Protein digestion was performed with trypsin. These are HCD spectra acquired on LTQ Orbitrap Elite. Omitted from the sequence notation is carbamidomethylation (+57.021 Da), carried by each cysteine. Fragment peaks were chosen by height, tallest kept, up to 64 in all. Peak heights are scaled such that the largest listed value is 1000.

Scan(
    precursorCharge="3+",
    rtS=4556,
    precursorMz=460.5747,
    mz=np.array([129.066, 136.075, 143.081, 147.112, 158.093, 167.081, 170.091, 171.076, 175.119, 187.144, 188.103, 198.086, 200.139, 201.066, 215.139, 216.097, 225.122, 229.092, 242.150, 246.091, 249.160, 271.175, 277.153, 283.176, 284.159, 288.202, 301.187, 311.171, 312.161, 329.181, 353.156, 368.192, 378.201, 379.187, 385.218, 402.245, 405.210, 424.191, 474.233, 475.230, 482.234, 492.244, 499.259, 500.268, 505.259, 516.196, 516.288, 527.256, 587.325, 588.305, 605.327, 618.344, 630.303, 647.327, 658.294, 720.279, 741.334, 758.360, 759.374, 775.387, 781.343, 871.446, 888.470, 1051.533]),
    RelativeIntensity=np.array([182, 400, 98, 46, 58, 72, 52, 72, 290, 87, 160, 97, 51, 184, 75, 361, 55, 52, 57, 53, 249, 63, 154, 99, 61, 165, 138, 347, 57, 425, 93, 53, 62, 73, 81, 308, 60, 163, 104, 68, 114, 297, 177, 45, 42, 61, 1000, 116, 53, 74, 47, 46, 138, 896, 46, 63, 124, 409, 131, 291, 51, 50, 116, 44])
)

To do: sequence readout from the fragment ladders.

Since the precursor at m/z 460.5747 has charge 3+, its neutral mass is 1378.702 Da.

y ions: C-terminus first, starting mass water plus a proton (19.018):
y1 175.119: +156.101 = R
y2 288.202: +113.083 = L/I
y3 402.245: +114.043 = N
y4 516.288: +114.043 = N
y5 647.327: +131.039 = M
y6 775.387: +128.060 = Q
y7 888.470: +113.083 = L/I
y8 1051.533: +163.063 = Y
The whole peptide (MH+) lies 328.18 above the last y ion, matching a gap of unknown composition

The b series is read from the N-terminus and starts from a proton (1.007):
b2 216.097: +215.090 = a gap that could be N + T, or Q + S
b3 329.181: +113.084 = L/I
b4 492.244: +163.063 = Y
b5 605.327: +113.083 = L/I

Result: [gap 215.090]LYLQMNNLR, incomplete where a mass is shown. Each L may be isoleucine.

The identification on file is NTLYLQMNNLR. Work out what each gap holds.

215.090 = NT (calculated 215.091)
Whole peptide: calculated 1378.703 Da, measured 1378.702.

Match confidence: 99%
Assignments:
y1: 175.119
y2: 288.202
y3: 402.245
y4: 516.288
y5: 647.327
y6: 775.387
y7: 888.470
y8: 1051.533
b2: 216.097
b3: 329.181
b4: 492.244
b5: 605.327
y1-17: 158.093
y2-17: 271.175
y3-17: 385.218
y4-17: 499.259
y5-17: 630.303
y6-17: 758.360
y7-17: 871.446
b2-18: 198.086
b3-18: 311.171
b4-18: 474.233
b5-17: 588.305
a2: 188.103
a3: 301.187
TL-28 internal: 187.144
TL internal: 215.139
NN internal: 229.092
LQ internal: 242.150
MN internal: 246.091
LY-28 internal: 249.160
LY internal: 277.153
TLY internal: 378.201
YLQ internal: 405.210
immonium Y: 136.075
Probable co-eluting peptide: HSQAVEELAEQLEQTK, charge 4, m/z 460.73; its peaks: y1 147.112, b3 353.156, b4 424.191, y4 505.259, y5 618.344, b7 781.343